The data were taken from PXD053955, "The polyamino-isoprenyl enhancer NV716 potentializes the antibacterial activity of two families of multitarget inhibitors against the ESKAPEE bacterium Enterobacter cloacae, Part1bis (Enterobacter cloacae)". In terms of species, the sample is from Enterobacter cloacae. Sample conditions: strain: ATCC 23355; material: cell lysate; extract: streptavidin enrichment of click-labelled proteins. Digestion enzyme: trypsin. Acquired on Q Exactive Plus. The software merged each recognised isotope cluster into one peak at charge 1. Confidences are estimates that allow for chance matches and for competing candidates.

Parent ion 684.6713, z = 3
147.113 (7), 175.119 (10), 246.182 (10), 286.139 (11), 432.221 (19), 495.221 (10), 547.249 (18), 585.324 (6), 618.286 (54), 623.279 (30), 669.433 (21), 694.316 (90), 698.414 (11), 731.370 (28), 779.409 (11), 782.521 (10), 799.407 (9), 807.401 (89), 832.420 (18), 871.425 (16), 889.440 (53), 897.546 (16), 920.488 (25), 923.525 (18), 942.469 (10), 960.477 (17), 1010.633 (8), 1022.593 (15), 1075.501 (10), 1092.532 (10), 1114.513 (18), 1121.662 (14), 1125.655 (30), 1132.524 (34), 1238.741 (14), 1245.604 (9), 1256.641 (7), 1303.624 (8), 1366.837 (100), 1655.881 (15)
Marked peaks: 175.12 is y1 +R, 432.22 is y3 +QE, 547.25 is y4 +D, 618.29 is y5 +A, 731.37 is y6 +I, 832.42 is y7 +T, 889.44 is y8 +G, 960.48 is y9 +A, 1075.50 is y10 +D, 1132.52 is y11 +G, 1245.60 is y12 +L, 495.22 is b4, 623.28 is b5 +Q, 694.32 is b6 +A, 807.40 is b7 +L, 920.49 is b8 +L, 1092.53 is b10 +GD, 871.43 is y8-H2O, 942.47 is y9-H2O, 1114.51 is y11-H2O, 1303.62 is b13-H2O, 779.41 is a7, 286.14 is int(LGD)
Proposed peptides:
- HEEVQALLGDAGTIADQER	99%
PTMs: none
Molecular formula: C85H138N26O33
Precursor mass error: +0.1 ppm
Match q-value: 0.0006
Source protein: Peptide chain release factor 1 (prfA, A0AB37VKP7)
Position in protein: 16-34
Precursor neutral mass: 2050.992 Da